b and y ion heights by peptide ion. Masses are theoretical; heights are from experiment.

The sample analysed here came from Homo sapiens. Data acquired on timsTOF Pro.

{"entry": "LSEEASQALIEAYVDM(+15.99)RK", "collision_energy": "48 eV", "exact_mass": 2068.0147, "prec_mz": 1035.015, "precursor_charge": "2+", "peaks": [[330.166, 17, "b3"], [450.249, 52, "y3"], [459.209, 50, "b4"], [530.246, 46, "b5"], [565.276, 100, "y4"], [617.278, 21, "b6"], [664.345, 67, "y5"], [745.336, 31, "b7"], [816.373, 59, "b8"], [827.408, 45, "y6"], [898.445, 32, "y7"], [929.457, 29, "b9"], [1027.488, 29, "y8"], [1042.542, 29, "b10"], [1140.572, 28, "y9"], [1171.584, 57, "b11"], [1242.621, 43, "b12"], [1253.656, 27, "y10"], [1324.693, 21, "y11"], [1405.685, 10, "b13"], [1504.753, 13, "b14"], [1539.784, 26, "y13"], [1619.780, 18, "b15"]]}

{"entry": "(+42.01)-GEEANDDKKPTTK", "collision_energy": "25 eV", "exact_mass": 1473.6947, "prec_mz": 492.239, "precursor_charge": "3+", "peaks": [[248.160, 51, "y2"], [351.729, 83, "y6^2"], [409.243, 64, "y7^2"], [446.261, 100, "y4"], [466.756, 46, "y8^2"], [523.777, 69, "y9^2"], [559.296, 99, "y10^2"], [574.356, 26, "y5"], [623.817, 81, "y11^2"], [688.339, 57, "y12^2"], [702.451, 64, "y6"], [932.505, 21, "y8"], [1046.548, 23, "y9"]]}

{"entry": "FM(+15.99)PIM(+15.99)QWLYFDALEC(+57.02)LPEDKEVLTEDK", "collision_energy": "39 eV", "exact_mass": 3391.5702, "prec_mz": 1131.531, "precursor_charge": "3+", "peaks": [[262.140, 20, "y2"], [295.111, 100, "b2"], [392.164, 52, "b3"], [505.248, 43, "b4"], [605.314, 47, "y5"], [651.825, 52, "y11^2"], [652.283, 25, "b5"], [704.383, 26, "y6"], [780.342, 20, "b6"], [788.382, 46, "y13^2"], [852.903, 61, "y14^2"], [909.445, 40, "y15^2"], [966.421, 23, "b7"], [1002.478, 57, "y17^2"], [1076.012, 44, "y18^2"], [1079.505, 41, "b8"], [1205.590, 26, "y10"], [1214.085, 60, "y20^2"], [1242.569, 30, "b9"], [1280.583, 36, "b20^2"], [1307.125, 36, "y21^2"], [1394.639, 48, "b22^2"], [1444.672, 31, "y23^2"], [1504.664, 21, "b11"], [1549.740, 51, "y25^2"]]}

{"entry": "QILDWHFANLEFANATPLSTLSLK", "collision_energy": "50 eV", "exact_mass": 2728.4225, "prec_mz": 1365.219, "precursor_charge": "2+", "peaks": [[347.229, 52, "y3"], [561.361, 77, "y5"], [656.340, 26, "b5"], [793.399, 73, "b6"], [858.529, 13, "y8"], [940.468, 43, "b7"], [1011.505, 10, "b8"], [1030.614, 100, "y10"], [1125.548, 29, "b9"], [1367.674, 80, "b11"]]}

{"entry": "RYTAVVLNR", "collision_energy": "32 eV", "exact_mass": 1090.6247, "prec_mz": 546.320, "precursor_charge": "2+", "peaks": [[289.162, 35, "y2"], [402.246, 54, "y3"], [492.257, 41, "b4"], [501.314, 10, "y4"], [591.325, 100, "b5"], [600.383, 72, "y5"], [671.420, 41, "y6"], [690.393, 94, "b6"], [772.468, 51, "y7"], [803.477, 39, "b7"], [917.520, 21, "b8"], [935.531, 42, "y8"]]}